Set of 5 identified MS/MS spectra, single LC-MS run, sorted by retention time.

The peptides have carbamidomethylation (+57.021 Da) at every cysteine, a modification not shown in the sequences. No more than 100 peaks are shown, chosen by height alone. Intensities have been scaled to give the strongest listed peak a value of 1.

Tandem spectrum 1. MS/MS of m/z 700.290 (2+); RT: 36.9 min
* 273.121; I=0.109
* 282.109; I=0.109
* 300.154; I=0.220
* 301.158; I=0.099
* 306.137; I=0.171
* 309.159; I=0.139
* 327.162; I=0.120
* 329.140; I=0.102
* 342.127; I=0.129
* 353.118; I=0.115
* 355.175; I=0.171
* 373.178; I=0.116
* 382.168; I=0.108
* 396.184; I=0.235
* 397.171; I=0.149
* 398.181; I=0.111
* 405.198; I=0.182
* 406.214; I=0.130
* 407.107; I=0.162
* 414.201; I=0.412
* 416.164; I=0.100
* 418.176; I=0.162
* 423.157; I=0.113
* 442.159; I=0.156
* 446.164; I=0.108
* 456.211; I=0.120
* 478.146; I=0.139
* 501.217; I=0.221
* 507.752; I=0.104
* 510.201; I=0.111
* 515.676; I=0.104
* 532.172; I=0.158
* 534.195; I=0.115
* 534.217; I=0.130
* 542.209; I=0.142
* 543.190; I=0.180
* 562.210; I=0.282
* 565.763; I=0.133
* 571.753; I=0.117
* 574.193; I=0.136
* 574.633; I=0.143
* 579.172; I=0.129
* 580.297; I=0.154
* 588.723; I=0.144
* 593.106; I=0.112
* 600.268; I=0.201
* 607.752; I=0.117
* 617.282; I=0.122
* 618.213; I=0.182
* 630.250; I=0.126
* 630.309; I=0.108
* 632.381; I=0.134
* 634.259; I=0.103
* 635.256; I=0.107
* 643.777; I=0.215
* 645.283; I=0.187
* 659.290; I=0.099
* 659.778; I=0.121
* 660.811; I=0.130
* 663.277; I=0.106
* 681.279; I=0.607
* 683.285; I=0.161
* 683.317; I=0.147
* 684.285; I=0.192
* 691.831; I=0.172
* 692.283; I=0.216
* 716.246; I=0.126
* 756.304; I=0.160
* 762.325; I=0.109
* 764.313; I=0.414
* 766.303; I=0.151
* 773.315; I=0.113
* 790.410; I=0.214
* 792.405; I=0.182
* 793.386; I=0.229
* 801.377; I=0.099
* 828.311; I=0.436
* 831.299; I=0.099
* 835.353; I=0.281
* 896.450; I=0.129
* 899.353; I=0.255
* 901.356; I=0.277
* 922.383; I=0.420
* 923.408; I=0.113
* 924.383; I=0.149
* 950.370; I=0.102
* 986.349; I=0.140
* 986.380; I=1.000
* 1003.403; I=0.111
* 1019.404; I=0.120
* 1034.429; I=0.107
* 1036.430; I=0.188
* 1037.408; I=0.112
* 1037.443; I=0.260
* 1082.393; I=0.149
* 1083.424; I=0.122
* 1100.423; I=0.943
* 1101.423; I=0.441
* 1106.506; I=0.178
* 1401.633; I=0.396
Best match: DALNSAM[+15.9949]EEEM[+15.9949]K [highly likely, 90%]
Mods: oxidation on M7 and oxidation on M11 | Molecular formula: C54H90N14O25S2 | Calculated monoisotopic mass: 1398.5643 Da | Backbone bonds with an ion: 5 of 11 | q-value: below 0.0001 | Protein: Pyruvate dehydrogenase E1 component subunit beta, mitochondrial (pdb1, Q09171) | Stretches of unproven order: D1-L3, E8-K12
Fragment annotation: y5 681.279, y6 828.311, y7 899.353, y8 986.380, y9 1100.423, b3 300.154, b4 414.201, y4-H2O 534.217, y5-CH4SO 617.282, y5-H2O 663.277, y6-CH4SO 764.313, y7-CH4SO 835.353, y8-CH4SO 922.383, y9-CH4SO 1036.430, y9-H2O 1082.393, y9-NH3(2+) 542.209, y11-NH3(2+) 634.259, b4-H2O 396.184, b4-NH3 397.171, internal NSA 273.121, b3 M+1 301.158, y9 M+1 1101.423

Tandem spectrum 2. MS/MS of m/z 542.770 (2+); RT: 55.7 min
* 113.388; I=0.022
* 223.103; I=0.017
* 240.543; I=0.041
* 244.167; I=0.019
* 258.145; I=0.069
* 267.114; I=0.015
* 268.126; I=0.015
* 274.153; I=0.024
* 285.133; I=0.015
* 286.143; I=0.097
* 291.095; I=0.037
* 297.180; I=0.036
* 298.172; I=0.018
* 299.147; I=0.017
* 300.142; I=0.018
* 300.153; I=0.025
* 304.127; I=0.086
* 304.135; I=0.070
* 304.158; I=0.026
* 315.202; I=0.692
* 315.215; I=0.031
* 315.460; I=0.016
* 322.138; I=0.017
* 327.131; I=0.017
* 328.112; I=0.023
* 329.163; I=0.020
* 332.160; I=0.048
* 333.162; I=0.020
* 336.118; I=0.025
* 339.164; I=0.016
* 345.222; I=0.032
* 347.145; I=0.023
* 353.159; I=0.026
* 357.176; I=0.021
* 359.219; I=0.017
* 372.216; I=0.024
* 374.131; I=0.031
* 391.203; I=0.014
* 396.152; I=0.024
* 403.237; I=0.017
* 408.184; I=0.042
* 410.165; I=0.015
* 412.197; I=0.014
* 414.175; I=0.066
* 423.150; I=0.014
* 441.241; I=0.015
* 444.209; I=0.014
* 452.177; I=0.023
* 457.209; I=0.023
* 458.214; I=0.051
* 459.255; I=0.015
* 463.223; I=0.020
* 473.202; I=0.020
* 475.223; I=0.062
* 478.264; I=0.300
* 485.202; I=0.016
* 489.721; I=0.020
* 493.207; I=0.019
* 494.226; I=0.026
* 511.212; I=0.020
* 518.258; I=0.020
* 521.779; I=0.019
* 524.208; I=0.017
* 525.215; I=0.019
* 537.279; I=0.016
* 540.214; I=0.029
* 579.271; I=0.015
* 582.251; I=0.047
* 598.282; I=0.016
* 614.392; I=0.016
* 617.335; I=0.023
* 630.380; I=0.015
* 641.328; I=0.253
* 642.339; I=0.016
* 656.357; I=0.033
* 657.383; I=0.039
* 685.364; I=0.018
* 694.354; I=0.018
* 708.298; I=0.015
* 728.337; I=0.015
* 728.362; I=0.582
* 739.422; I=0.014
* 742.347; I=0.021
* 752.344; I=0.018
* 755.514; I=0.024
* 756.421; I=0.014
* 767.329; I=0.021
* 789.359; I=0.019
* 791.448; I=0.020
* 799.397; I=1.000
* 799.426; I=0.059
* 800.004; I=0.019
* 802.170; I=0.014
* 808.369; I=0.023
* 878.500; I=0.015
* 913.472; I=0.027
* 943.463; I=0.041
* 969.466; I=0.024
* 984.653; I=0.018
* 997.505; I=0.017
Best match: DGIASYYPAK [almost certain, 99%]
Mods: none | Molecular formula: C50H73N11O16 | Calculated monoisotopic mass: 1083.5237 Da | Backbone bonds with an ion: 5 of 9 | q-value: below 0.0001 | Protein: Uncharacterized protein C3D6.13c (SPBC3D6.13c, P87178) | Stretches of unproven order: D1-I3, P8-K10
Fragment annotation: y3 315.202, y4 478.264, y5 641.328, y6 728.362, y7 799.397, b4 357.176, b5 444.209, y3-NH3 298.172, b3-H2O 268.126, b4-H2O 339.164, a3 258.145, internal ASY-H2O 304.127, internal ASY 322.138, internal YY 327.131, internal YPA 332.160, internal ASYY 485.202, internal YPA M+1 333.162

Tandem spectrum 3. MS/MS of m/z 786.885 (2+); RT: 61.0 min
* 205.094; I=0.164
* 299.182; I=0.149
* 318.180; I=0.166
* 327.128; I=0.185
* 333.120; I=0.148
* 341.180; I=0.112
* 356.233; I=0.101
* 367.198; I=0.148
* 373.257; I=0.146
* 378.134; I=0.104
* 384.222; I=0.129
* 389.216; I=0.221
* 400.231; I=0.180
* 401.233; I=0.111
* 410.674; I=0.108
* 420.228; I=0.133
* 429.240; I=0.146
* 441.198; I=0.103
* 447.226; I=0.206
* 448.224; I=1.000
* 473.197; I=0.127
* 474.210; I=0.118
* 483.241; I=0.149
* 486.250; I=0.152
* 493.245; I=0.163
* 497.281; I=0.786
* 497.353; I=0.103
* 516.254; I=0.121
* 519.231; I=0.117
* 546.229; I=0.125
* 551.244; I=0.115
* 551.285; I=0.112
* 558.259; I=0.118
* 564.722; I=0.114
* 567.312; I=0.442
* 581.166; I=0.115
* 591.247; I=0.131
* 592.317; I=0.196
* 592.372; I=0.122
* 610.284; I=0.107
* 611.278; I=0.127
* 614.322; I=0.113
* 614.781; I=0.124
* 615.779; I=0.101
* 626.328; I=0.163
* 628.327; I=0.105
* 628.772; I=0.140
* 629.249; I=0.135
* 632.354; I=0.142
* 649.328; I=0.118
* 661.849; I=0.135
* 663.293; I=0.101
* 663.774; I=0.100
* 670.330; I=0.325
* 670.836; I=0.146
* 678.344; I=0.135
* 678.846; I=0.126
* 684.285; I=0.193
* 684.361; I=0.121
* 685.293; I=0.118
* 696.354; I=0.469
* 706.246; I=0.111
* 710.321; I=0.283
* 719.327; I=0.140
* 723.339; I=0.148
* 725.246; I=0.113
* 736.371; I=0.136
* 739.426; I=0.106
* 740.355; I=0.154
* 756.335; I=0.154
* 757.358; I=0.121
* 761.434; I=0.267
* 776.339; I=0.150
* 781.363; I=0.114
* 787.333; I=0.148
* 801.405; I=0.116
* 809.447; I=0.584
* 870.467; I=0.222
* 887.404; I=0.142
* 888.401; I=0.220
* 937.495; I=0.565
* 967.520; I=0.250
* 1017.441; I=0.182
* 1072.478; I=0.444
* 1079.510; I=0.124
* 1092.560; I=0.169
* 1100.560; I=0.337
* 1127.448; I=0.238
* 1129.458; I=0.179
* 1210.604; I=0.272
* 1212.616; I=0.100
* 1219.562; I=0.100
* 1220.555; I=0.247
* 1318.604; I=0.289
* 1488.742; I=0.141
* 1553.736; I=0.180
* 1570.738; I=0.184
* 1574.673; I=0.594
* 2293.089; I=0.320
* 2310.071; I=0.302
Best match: TDQQYQLESLGYK [almost certain, 99%]
Mods: none | Molecular formula: C69H105N17O25 | Calculated monoisotopic mass: 1571.7468 Da | Backbone bonds with an ion: 6 of 12 | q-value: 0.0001 | Protein: Putative glycine dehydrogenase (decarboxylating), mitochondrial (gcv2, Q09785) | Stretches of unproven order: T1-Q4, S9-L10, G11-K13
Fragment annotation: y3 367.198, y5 567.312, y6 696.354, y7 809.447, y8 937.495, y9 1100.560, b4 473.197, y6-H2O 678.344, y10-H2O 1210.604, y11-NH3(2+) 670.330, b3-H2O 327.128, y11-NH3(2+) M+1 670.836
Probably co-isolated: AALVFGQM[+15.9949]NEPPGAR/2 at m/z 787.39, with y4 400.231, y5 497.281, y6 626.328, y8 887.404, y10 1072.478

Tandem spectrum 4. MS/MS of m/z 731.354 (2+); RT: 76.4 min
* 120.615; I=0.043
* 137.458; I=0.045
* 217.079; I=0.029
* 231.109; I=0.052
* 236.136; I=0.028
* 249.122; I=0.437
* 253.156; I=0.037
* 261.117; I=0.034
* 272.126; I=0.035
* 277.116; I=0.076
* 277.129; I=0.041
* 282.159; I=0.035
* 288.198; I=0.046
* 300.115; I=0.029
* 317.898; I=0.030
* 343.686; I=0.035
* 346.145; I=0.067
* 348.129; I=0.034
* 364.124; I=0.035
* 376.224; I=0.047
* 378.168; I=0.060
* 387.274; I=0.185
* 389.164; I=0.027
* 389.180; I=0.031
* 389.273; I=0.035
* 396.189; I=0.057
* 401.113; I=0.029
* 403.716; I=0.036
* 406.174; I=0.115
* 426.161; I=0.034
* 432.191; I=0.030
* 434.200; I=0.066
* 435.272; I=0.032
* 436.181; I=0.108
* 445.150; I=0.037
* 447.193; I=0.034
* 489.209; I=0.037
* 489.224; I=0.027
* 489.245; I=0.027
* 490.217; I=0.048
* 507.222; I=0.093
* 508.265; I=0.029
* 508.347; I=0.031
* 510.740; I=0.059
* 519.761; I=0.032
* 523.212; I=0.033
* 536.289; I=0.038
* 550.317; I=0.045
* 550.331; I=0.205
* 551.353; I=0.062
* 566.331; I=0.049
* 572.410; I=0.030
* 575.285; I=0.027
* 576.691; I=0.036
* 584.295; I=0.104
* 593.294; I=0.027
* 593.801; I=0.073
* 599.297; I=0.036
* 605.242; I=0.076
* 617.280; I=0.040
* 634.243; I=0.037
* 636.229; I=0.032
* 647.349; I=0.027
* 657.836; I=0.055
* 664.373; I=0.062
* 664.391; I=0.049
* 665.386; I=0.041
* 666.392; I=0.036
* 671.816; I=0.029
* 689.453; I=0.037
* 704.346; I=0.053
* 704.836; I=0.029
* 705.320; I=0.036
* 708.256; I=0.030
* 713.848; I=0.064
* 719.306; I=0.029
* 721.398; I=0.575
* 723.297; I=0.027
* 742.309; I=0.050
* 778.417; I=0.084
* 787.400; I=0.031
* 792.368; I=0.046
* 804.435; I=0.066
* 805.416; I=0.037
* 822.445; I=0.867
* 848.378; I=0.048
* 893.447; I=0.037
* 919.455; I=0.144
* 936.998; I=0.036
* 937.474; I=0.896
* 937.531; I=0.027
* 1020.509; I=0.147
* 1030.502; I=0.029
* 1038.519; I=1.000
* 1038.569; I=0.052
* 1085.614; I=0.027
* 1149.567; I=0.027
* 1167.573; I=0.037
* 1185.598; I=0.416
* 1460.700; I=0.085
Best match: EFFTDTGNYVLR [almost certain, 99%]
Mods: none | Molecular formula: C67H96N16O21 | Calculated monoisotopic mass: 1460.6936 Da | Backbone bonds with an ion: 9 of 11 | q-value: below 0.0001 | Protein: Phospholipid scramblase family protein C343.06c (SPAC343.06c, Q9UT84) | Stretches of unproven order: E1-F2, L11-R12
Fragment annotation: y2 288.198, y3 387.274, y4 550.331, y5 664.373, y6 721.398, y7 822.445, y8 937.474, y9 1038.519, y9(2+) 519.761, y10 1185.598, y10(2+) 593.294, b2 277.116, y5-NH3 647.349, y7-H2O 804.435, y7-NH3 805.416, y8-H2O 919.455, y9-H2O 1020.509, y10-H2O 1167.573, y10-H2O(2+) 584.295, y11-H2O(2+) 657.836, b3-H2O 406.174, b4-H2O 507.222, b6-H2O 723.297, a2 249.122, a3 396.189, internal TD 217.079, internal YVL 376.224, internal GNYV 434.200, internal TGNY 436.181

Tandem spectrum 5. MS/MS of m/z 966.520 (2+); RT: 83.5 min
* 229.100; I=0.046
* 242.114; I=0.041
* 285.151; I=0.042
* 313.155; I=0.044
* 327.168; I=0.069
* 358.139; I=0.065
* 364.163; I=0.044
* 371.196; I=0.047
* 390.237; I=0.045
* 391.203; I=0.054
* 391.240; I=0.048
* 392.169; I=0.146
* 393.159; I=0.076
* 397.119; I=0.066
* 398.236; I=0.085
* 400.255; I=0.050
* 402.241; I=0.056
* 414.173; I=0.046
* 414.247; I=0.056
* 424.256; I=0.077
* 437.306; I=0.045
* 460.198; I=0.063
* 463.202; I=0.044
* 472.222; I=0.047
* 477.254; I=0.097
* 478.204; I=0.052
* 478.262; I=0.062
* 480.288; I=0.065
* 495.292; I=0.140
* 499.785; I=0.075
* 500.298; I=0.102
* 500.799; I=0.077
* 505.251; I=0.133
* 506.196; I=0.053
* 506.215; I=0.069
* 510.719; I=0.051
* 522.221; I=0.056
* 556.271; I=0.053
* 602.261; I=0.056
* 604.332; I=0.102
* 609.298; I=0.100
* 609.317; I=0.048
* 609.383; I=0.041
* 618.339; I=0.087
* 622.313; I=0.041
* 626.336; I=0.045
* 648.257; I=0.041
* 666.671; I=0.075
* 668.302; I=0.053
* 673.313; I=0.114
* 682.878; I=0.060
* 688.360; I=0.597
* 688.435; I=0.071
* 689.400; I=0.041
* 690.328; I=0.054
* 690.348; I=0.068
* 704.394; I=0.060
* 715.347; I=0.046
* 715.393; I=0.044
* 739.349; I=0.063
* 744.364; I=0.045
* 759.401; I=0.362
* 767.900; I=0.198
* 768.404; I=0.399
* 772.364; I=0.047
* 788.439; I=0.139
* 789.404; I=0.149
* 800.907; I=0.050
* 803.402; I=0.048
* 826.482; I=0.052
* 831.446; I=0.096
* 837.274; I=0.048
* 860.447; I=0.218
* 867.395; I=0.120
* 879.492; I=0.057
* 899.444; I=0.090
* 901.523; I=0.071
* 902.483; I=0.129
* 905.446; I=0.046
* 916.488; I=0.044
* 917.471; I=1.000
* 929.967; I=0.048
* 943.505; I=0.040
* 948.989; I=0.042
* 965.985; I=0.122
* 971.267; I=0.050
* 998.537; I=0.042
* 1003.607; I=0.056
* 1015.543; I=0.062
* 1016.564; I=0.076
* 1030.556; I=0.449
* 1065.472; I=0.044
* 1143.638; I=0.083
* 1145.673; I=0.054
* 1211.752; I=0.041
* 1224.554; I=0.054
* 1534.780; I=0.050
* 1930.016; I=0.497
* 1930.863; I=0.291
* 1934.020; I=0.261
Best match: VLANPMYILGTAPNTQTK [almost certain, 99%]
Mods: none | Molecular formula: C86H142N22O26S | Calculated monoisotopic mass: 1931.0186 Da | Backbone bonds with an ion: 9 of 17 | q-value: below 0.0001 | Protein: Protein OS-9 homolog (yos9, Q9UTC8) | Stretches of unproven order: V1-N4, P13-K18
Fragment annotation: y6 688.360, y7 759.401, y8 860.447, y9 917.471, y10 1030.556, y11 1143.638, y14 1534.780, y14(2+) 767.900, b4 398.236, b5 495.292, b6 626.336, b7 789.404, b8 902.483, b6-NH3 609.298, b7-NH3 772.364, b9-NH3 998.537, internal GTAP 327.168, internal YIL 390.237, internal PMYI 505.251

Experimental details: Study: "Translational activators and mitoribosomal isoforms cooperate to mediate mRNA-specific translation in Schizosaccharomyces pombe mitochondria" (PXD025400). Derived from Schizosaccharomyces pombe 927. The study identifies translational activators (Cbp7, Cbp8) and partners controlling Cytb and Cox1 synthesis in fission yeast mitochondria. cMyc-tagged Cbp7, Mrh5 and Ppr4 were immunoprecipitated from mitochondrial extracts, with an untagged wild type as control, and co-purifying proteins were identified by LC-MS/MS. Anti-cMyc immunoprecipitation from mitochondria (Mg2+), short SDS-PAGE migration, Coomassie staining, in-gel trypsin digestion; nanoElute C18 Aurora column 100 min gradient, timsTOF Pro PASEF DDA, m/z 100-1700. The sample: material: mitochondria; extract: anti-cMyc immunoprecipitate. Proteins were digested with trypsin. Tandem mass spectra were obtained on timsTOF Pro.